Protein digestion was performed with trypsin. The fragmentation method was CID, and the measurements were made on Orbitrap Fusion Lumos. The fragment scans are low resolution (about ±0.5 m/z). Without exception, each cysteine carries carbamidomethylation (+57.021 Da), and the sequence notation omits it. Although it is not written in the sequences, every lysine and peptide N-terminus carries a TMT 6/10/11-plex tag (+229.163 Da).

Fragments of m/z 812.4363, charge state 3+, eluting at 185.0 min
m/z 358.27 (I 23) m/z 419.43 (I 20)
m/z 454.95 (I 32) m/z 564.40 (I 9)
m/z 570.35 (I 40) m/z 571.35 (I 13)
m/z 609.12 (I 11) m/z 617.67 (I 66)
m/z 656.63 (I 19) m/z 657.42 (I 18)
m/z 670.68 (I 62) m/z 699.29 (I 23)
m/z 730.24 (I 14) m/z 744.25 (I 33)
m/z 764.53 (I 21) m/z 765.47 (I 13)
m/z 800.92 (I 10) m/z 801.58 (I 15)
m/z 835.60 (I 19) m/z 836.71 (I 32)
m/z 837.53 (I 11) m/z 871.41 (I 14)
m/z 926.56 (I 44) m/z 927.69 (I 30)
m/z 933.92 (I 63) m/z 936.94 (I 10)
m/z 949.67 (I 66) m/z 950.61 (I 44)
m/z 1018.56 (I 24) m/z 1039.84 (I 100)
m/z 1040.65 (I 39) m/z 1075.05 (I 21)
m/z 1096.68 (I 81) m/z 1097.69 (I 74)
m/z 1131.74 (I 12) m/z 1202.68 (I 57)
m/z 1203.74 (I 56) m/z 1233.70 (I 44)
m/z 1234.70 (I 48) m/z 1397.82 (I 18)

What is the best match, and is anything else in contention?
QPDSPTALYHFNASLYLLR
Match confidence: firm, 99%
Alternative assignments: -

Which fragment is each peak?
- y18(2+), 1039.84
- y9, 1096.68
- y8, 949.67
- y10(2+), 617.67
- y16(2+), 933.92
- b10(2+), 670.68
- b9, 1202.68
- b7, 926.56
- y10, 1233.70
- y8 iso1, 950.61
- b3, 570.35
- b11(2+), 744.25
- b13(2+), 836.71
- b7 iso1, 927.69
- b1, 358.27
- y11(2+), 699.29
- y6, 764.53
- b17(2+), 1075.05
- y7, 835.60
- b14-18(2+) or b14-17(2+), 871.41
- b3 iso1, 571.35
- y6 iso1, 765.47
- b15(2+), 936.94
- b12(2+), 800.92
- y4, 564.40

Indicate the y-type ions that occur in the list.
y4, y6, y7, y8, y9, y10, y11, y16 and y18.

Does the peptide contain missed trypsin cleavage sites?
It has none.